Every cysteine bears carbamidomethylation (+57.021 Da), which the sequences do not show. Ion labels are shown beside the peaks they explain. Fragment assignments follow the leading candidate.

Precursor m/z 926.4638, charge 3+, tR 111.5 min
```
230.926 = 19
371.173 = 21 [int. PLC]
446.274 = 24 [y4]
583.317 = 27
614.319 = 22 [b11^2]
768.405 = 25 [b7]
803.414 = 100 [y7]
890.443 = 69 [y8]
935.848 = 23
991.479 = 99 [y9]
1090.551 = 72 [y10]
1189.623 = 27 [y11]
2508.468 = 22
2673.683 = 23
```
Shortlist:
#1 GQPLCVLSAMK(+42.01)METVVTSPMEGTIR - 90%
Precursor mass error: +2.3 ppm
Backbone bonds with an ion: 8 of 24

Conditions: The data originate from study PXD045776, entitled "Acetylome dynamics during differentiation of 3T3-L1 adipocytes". The analysed material came from Mus musculus. The sample was digested using trypsin. Data acquired on Q Exactive HF.